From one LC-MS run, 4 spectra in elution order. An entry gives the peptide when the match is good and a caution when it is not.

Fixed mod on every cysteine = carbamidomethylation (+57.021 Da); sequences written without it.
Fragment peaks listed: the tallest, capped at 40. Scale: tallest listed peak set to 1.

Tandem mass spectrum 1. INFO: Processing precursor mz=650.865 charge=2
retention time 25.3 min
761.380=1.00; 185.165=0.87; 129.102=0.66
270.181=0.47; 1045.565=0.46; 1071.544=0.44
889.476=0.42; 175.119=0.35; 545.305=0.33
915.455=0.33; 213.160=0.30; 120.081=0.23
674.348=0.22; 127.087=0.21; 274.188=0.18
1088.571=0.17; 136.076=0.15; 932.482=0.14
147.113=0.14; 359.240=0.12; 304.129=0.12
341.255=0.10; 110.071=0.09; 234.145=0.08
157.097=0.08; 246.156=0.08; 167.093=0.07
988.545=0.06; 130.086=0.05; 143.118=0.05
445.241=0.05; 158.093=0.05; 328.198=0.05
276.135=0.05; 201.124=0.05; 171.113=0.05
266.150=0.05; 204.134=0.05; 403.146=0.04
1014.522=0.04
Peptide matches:
- [Carbamyl]-VIGVKSEGEIAR [0.98]
Mods: carbamylation on the N-terminus
Explained intensity: 43%
Species: Homo sapiens
Fragment ions: y1 at 175.12; y2 at 246.16; y3 at 359.24; y5 at 545.31; y6 at 674.35; y7 at 761.38; y8 at 889.48; y8(2+) at 445.24; y9 at 988.55; y10 at 1045.57; y1-NH3 at 158.09; int IGV at 270.18; int SEGE at 403.15

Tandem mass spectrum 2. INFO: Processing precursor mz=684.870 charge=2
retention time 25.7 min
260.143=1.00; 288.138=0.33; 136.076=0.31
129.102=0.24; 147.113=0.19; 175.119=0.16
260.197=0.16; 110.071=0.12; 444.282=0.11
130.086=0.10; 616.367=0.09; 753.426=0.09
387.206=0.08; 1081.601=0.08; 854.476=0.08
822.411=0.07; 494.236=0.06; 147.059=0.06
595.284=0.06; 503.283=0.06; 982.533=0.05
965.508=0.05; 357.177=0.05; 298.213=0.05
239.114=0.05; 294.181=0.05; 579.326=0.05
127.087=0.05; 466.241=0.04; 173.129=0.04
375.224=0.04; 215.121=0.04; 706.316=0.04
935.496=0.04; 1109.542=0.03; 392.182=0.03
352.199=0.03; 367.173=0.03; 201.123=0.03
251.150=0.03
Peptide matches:
- [Carbamyl]-MLVQTHLQDLK [0.99]
Mods: carbamylation on the N-terminus
Explained intensity: 74%
Species: Homo sapiens
Fragment ions: y1 at 147.11; y2 at 260.20; y3 at 375.22; y4 at 503.28; y5 at 616.37; y6 at 753.43; y7 at 854.48; y8 at 982.53; y9 at 1081.60; b2 at 288.14; b3 at 387.21; b9 at 1109.54; y1-H2O at 129.10; y1-NH3 at 130.09; y8-NH3 at 965.51; a1 at 147.06; a2 at 260.14; int TH at 239.11; int HL at 251.15; int THL at 352.20; int LQD at 357.18; int QTH at 367.17; int VQTH at 466.24; int HLQD at 494.24; Imm-H at 110.07

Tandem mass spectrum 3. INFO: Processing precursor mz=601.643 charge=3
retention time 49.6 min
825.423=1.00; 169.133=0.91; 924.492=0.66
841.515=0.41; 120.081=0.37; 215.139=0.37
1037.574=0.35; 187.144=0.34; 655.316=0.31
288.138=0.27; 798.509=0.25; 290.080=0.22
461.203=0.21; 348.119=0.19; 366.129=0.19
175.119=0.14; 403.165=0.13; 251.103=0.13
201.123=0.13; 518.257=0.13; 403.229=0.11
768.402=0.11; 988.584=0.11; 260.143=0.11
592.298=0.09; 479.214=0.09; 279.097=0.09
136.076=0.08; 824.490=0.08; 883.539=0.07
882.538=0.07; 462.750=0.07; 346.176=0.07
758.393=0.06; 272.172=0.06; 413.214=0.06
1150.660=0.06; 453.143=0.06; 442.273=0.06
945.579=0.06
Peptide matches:
- [Carbamyl]-LMDYSLLVGIHDVER [0.99]
Mods: carbamylation on the N-terminus
Explained intensity: 54%
Species: Homo sapiens
Fragment ions: y1 at 175.12; y3 at 403.23; y4 at 518.26; y5 at 655.32; y6 at 768.40; y7 at 825.42; y7(2+) at 413.21; y8 at 924.49; y8(2+) at 462.75; y9 at 1037.57; y10 at 1150.66; y13(2+) at 758.39; b2 at 288.14; b3 at 403.17; a2 at 260.14; int SL at 201.12; int YS at 251.10; int DY at 279.10; int DYS-H2O at 348.12; int DYS at 366.13; int DYSL at 479.21; Imm-Y at 136.08

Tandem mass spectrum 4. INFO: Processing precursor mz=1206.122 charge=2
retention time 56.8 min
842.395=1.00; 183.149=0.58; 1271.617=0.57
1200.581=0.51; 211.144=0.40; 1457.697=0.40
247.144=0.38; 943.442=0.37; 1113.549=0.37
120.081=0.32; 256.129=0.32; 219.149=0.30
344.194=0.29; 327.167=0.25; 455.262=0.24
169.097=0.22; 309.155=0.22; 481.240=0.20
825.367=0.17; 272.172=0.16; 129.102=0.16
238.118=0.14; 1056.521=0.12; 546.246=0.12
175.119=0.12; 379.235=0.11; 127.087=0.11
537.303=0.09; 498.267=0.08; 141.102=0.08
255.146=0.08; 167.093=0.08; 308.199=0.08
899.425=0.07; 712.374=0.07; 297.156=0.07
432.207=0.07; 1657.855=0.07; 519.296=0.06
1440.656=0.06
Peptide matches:
- [Carbamyl]-FVPLPASAKWASGLTPAQNCPR [0.70]
- FVPLPASAK[Carbamyl]WASGLTPAQNCPR [0.30]
Species: Homo sapiens
Fragment ions for the first candidate: y1 at 175.12; y2 at 272.17; y3 at 432.21; y4 at 546.25; y7 at 842.40; y8 at 943.44; y9 at 1056.52; y10 at 1113.55; y11 at 1200.58; y12 at 1271.62; y13 at 1457.70; y2-NH3 at 255.15; y7-NH3 at 825.37; int PA-CO at 141.10; int PA at 169.10; int PL-CO at 183.15; int PL at 211.14; int PAS-H2O at 238.12; int PAS at 256.13; int PAQ at 297.16; int PLP at 308.20; int PASA at 327.17; int PLPA at 379.24; int PASAK at 455.26; int PLPASA at 537.30; Imm-F at 120.08

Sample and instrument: The sample derives from Homo sapiens. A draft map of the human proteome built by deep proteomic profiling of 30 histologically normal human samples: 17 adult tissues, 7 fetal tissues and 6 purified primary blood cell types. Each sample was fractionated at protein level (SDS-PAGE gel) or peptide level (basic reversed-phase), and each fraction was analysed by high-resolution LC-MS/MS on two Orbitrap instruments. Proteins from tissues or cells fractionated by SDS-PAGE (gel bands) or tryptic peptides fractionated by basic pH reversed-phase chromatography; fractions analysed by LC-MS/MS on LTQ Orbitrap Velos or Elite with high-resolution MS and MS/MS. Digestion of the proteins employed trypsin. Fragmented by HCD.